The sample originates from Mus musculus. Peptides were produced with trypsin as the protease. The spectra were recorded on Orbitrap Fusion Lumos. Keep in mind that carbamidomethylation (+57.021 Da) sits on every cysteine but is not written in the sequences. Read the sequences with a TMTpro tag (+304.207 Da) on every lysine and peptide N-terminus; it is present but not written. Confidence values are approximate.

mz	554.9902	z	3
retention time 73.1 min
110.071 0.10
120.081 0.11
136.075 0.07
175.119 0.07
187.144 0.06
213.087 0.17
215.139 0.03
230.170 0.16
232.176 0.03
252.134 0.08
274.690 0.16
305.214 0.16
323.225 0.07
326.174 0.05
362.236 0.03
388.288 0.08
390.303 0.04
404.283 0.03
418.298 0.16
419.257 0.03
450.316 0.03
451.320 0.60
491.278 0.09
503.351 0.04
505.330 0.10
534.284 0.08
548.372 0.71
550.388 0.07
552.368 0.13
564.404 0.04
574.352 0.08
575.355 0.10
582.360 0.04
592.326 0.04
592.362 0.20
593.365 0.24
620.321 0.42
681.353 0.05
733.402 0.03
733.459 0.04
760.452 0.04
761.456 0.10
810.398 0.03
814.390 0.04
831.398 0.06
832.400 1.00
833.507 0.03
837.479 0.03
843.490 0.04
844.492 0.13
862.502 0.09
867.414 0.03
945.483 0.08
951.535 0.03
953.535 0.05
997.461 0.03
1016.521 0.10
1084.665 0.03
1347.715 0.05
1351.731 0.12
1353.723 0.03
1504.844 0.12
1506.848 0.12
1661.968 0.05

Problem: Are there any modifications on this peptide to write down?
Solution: No modifications to list.

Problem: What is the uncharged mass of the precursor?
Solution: 1661.949 Da, where the mass equals 3 times (m/z − 1.00728).

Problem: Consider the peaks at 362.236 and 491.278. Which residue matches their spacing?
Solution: Gap: 129.042 | Match: glutamate (E) | Residue mass: 129.043

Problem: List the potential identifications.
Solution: GEEPDIAVPK
Estimated confidence: 99%

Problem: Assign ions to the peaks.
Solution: internal PD = 213.087, y2++ = 274.690, tag ion = 305.214, b1 = 362.236, y1 = 451.320, b2 = 491.278, y2 = 548.372, a3 = 592.326, b3 = 620.321, b5-H2O = 814.390, b5 = 832.400, b6 = 945.483, b7 = 1016.521